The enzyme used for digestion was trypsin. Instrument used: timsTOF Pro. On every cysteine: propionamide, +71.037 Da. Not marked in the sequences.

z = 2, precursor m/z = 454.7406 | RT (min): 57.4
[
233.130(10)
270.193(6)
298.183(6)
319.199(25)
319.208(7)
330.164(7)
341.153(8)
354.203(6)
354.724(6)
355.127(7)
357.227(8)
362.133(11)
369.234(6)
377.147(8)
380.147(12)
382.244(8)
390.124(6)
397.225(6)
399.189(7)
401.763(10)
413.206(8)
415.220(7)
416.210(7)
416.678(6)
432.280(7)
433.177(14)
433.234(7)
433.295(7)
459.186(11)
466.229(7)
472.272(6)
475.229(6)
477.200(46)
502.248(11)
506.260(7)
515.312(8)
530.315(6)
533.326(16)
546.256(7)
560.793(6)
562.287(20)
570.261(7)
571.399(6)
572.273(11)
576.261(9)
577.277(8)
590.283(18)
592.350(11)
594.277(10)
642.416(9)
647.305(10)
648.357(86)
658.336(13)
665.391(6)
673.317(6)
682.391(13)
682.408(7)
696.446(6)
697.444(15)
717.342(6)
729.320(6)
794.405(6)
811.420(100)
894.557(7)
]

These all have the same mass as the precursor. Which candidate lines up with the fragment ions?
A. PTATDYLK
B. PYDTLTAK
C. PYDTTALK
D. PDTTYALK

Choice B, PYDTLTAK.

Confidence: very high, 99%
Peak identities: 319.199 = y3, 432.280 = y4, 533.326 = y5, 648.357 = y6, 811.420 = y7, 477.200 = b4, 590.283 = b5, 459.186 = b4-H2O, 572.273 = b5-H2O, 673.317 = b6-H2O, 233.130 = a2, 562.287 = a5, 330.164 = internal DTL, 362.133 = internal YDT-H2O, 380.147 = internal YDT